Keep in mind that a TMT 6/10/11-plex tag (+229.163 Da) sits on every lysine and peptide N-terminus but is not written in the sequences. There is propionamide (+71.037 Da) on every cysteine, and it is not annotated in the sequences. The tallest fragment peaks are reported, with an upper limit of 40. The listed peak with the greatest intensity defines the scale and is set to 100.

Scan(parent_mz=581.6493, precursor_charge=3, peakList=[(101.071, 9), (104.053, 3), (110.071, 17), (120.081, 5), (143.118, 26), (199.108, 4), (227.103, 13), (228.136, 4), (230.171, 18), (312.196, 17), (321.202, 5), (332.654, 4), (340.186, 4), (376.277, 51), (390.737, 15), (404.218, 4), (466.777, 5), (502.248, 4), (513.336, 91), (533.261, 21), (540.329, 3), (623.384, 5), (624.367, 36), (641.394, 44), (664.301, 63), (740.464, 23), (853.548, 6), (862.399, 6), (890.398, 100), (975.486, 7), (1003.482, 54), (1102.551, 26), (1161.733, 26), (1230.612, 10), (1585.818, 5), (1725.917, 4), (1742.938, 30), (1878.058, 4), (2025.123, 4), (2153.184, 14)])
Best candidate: CEMPELVQHK (99%)
Modified residues: only the fixed ones
Elemental formula: C70[13C]8H129N17[15N]2O21S2
Calculated monoisotopic mass: 1741.9261 Da
Error: -0.0 ppm
Share of listed intensity explained: 83%
Bonds covered: 8 of 9
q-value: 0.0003
Taxon: Mus musculus
Measured neutral mass: 1741.926 Da
Order not shown by the fragments: P4-E5
Fragment annotation: 101.071 = immonium Q, 104.053 = immonium M, 110.071 = immonium H, 199.108 = int PE-CO, 227.103 = int PE, 228.136 = int VQ, 230.171 = cleaved tag, 321.202 = y3^2, 340.186 = int PEL, 376.277 = y1, 404.218 = b1, 513.336 = y2, 533.261 = b2, 540.329 = y7^2, 623.384 = y3-H2O, 624.367 = y3-NH3, 641.394 = y3, 664.301 = b3, 740.464 = y4, 853.548 = y5, 862.399 = a5, 890.398 = b5, 975.486 = a6, 1003.482 = b6, 1102.551 = b7, 1230.612 = b8, 1742.938 = precursor

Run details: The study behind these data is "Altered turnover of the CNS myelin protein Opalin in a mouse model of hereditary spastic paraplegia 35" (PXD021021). The biological material was derived from Mus musculus. Conditions of this sample: material: brain myelin; mixed conditions: wild type and FA2H knockout at 6, 13 and 17 months. The protease here was trypsin. Note that the instrument was LTQ Orbitrap Velos. The software merged each recognised isotope cluster into one peak at charge 1.